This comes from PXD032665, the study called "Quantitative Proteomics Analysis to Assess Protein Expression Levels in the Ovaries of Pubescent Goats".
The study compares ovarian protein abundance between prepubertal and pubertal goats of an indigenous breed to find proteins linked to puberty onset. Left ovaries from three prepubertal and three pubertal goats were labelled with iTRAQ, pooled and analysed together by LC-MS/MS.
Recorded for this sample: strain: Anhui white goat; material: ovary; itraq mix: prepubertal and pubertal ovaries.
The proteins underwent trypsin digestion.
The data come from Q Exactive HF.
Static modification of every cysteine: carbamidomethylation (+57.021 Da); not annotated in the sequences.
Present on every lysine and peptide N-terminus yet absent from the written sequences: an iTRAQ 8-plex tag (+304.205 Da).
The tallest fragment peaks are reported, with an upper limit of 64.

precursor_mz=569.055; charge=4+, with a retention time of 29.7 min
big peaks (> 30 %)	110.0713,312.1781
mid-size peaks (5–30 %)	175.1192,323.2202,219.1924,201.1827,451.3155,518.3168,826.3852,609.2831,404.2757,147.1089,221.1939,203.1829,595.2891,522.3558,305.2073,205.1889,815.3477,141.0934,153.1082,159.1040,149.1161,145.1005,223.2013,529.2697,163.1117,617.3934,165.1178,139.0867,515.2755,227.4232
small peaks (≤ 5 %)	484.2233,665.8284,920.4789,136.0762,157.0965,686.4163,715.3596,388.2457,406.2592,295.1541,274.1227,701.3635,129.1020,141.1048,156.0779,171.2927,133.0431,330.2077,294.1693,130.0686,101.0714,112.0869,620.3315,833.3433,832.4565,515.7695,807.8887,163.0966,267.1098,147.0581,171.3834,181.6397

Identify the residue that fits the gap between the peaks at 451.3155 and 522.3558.
The observed gap, 71.0403, agrees with the residue mass of alanine (A), 71.0371.

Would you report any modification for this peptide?
Yes, specifically methylation on E5.

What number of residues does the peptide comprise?
It contains 14 residues.

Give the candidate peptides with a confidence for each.
VNVCE[+14.0157]HCLVANHAK
Estimated probability: 90%

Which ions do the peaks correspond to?
110.07: imm. H, 133.04: imm. C(cam), 330.21: y(3) 2+, 404.28: b(1), 451.32: y(1), 518.32: b(2), 522.36: y(2), 529.27: b(6) 2+, 609.28: b(7) 2+, 617.39: b(3), 665.83: b(8) 2+, 715.36: b(9) 2+, 807.89: b(11) 2+, 920.48: b(5)

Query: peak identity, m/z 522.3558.
You are looking at y(2) at m/z 522.3558, which corresponds to the last 2 residues (AK), charge 1+.

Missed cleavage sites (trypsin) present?
None were missed.

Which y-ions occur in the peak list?
y1, y2 and y3.

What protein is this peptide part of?
Zinc finger protein-like 1 (ZFPL1, A0A8C2RKA2), residues 21 to 34.